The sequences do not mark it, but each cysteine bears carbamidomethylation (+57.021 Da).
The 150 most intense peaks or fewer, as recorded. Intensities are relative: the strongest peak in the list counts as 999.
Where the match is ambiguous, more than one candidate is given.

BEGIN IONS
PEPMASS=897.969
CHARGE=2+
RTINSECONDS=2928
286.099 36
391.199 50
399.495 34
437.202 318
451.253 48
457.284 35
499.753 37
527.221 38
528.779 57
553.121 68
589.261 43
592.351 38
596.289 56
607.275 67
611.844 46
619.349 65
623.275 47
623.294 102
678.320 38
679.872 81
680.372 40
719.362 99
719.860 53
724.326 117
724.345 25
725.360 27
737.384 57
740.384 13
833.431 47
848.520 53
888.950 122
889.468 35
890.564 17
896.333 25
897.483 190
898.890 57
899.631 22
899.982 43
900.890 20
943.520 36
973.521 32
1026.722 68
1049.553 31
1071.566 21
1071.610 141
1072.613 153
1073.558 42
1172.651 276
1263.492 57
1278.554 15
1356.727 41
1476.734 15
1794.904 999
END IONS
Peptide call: (-17.03)-QPLDWTPELLEQSKK, 90%
PTMs: cyclisation to pyroglutamate on the N-terminus
Formula: C82H127N19O26
Calculated monoisotopic mass: 1793.9200 Da
Intensity explained: 35%
Precursor neutral mass: 1793.923 Da
Residues whose order the peaks leave open: Q1-L3, P7-L10, E11-K15
Peaks accounted for:
m/z 437.202: b4
m/z 619.349: y5
m/z 623.275: b5
m/z 679.872: y11(2+)
m/z 680.372: y11(2+) isotope
m/z 724.326: b6
m/z 737.384: y12(2+)
m/z 833.431: y14-H2O(2+)
m/z 888.950: parent-H2O(2+)
m/z 889.468: parent-NH3(2+)
m/z 1071.610: y9
m/z 1072.613: y9 isotope
m/z 1172.651: y10

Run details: The sample was obtained from Caulobacter vibrioides NA1000. The sample: strain: NA1000; medium: PYE. Digestion of the proteins employed trypsin. Data acquired on timsTOF Pro.